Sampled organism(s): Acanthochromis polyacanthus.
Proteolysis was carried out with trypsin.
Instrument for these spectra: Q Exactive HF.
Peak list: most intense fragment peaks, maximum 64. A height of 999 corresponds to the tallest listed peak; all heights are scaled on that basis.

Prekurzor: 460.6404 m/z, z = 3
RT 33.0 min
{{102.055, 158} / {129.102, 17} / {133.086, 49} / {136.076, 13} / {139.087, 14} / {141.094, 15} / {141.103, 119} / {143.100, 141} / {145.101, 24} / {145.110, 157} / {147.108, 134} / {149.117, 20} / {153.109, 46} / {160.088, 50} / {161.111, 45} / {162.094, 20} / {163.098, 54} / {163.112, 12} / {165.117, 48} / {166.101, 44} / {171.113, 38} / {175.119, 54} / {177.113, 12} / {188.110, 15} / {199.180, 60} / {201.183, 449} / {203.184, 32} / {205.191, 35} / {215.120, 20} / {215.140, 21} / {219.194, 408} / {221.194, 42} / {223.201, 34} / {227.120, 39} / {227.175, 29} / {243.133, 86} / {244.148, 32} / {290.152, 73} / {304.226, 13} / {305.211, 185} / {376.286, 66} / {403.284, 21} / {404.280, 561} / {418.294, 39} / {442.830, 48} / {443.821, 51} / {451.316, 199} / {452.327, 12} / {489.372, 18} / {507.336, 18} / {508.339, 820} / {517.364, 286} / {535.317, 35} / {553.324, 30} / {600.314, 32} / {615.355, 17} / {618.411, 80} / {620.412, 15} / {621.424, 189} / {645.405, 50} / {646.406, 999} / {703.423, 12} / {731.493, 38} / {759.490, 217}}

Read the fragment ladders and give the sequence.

Neutral precursor mass: 1378.899 Da, from m/z 460.6404 at charge 3+.

y-ion series, C-terminus onward, starting at 19.018 (water plus a proton):
y1 451.316: +432.298 = K(+304.21)
y2 508.339: +57.023 = G
y3 621.424: +113.085 = L/I
Between the last y ion and the whole peptide (MH+): 758.48 = a gap of unknown composition

b fragments, read from the N-terminus, starting with one proton (1.007):
b1 404.280: +403.273 = V with the terminal +304.21
b2 517.364: +113.084 = L/I
b3 646.406: +129.042 = E
b4 759.490: +113.084 = L/I
How far from the last b ion to MH+ minus water? 602.41 = a gap of unknown composition

Assigned peptide (+304.21)-VLEILGK(+304.21), theoretical mass 1378.901 Da. The mass differences alone cannot distinguish L from I.

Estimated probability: 95%
Peaks accounted for:
646.406	b3
508.339	y2
404.280	b1
517.364	b2
759.490	b4
451.316	y1
621.424	y3
305.211	intact tag
102.055	immonium E
243.133	int. LE
618.411	a3
376.286	a1
199.180	int. IL-28
731.493	a4
171.113	int. LG
227.175	int. IL
215.140	int. LE-28
489.372	a2